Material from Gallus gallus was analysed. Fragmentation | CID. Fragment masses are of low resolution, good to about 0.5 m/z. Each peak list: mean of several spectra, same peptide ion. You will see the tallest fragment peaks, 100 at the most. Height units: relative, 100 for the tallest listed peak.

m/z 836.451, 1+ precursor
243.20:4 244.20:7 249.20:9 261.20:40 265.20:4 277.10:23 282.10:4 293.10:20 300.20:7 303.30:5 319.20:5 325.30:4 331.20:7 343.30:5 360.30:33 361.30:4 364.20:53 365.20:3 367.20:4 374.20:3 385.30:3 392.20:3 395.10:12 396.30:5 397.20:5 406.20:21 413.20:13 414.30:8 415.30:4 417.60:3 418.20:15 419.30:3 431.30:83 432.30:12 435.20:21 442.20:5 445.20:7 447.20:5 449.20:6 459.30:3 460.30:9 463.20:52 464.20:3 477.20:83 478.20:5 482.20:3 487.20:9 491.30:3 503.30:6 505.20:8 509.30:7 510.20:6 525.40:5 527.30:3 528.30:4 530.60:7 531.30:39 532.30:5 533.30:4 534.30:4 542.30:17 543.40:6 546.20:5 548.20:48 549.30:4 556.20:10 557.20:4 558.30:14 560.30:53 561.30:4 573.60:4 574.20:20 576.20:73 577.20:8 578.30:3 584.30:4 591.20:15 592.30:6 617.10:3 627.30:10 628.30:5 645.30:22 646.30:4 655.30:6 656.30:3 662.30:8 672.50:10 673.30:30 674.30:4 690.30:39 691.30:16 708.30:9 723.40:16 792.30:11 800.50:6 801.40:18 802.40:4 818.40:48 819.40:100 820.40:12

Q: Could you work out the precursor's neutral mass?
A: 835.444 Da, i.e. (m/z − 1.00728) × 1.

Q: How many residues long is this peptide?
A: 7 residues long.

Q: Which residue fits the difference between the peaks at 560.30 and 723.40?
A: Gap: 163.10 | Match: tyrosine (Y) | Residue mass: 163.06

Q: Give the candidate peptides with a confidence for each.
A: IYEAVNK
Confidence: firm

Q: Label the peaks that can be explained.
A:
ion	m/z
a_2+	249.20
y_2+	261.20
b_2+	277.10
y_3+	360.30
y_3+ isotope	361.30
b_3+	406.20
y_4+	431.30
y_4+ isotope	432.30
b_4+	477.20
b_4+ isotope	478.20
y_5-H2O+	542.30
y_5-H2O+ isotope	543.40
a_5+	548.20
b_5-H2O+	558.30
y_5+	560.30
y_5+ isotope	561.30
b_5+	576.20
b_5+ isotope	577.20
b_6+	690.30
b_6+ isotope	691.30
y_6+	723.40
prec-H2O+	818.40
prec-NH3+	819.40

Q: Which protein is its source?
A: Apovitellenin-1 (P02659), residues 46 to 52.

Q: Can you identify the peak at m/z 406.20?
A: Identity of m/z 406.20: b_3+ - the first 3 residues (IYE), charge 1+.

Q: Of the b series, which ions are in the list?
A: b2, b3, b4, b5 and b6.

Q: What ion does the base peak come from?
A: Identity of m/z 819.40: prec-NH3+ - the whole peptide after loss of ammonia.